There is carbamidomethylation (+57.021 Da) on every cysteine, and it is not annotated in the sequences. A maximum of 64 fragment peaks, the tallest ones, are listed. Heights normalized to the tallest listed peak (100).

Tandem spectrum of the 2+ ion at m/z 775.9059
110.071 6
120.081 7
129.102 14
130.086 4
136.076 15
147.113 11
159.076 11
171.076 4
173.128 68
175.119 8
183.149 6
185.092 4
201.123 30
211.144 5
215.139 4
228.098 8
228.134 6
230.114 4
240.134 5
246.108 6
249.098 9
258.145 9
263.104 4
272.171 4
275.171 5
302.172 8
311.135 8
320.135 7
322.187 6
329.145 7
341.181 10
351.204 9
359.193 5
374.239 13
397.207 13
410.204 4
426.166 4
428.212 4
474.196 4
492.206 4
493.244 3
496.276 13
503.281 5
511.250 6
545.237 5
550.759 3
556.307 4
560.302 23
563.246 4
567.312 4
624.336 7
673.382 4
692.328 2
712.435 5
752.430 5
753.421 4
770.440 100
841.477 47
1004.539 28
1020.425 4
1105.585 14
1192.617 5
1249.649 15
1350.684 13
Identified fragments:
770.440 y7
173.128 a2
841.477 y8
201.123 b2
1004.539 y9
560.302 y5
1249.649 y12
136.076 Imm-Y
129.102 y1-H2O
1105.585 y10
1350.684 y13
374.239 y3
397.207 int PIGE
496.276 int PIGEV
147.113 y1
159.076 int TG
341.181 b4-H2O
258.145 y2-NH3
302.172 b3
228.098 int TGS-H2O
624.336 int PIGEVQ
246.108 int TGS
228.134 int VQ
183.149 int PI-CO
1192.617 y11
275.171 y2
211.144 int PI
503.281 y4
752.430 y7-H2O
359.193 b4
130.086 y1-NH3
428.212 b5-H2O
215.139 int IT
673.382 y6
692.328 b7-H2O
Proposed peptide: SITGSTYAPIGEVQK
ID confidence: 0.99
Modified residues: none; Share of listed intensity explained: 78%; Bond coverage: 13 of 14; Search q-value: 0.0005; Precursor neutral mass: 1549.797 Da; Termini: one end was not made by the enzyme

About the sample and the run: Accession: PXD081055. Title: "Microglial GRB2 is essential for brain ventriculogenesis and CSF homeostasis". In terms of species, the sample is from Mus musculus. Sample conditions: material: whole brain; genotype: wild type (Grb2 fl/fl control). The proteins underwent trypsin digestion. Measured on Q Exactive Plus (HCD).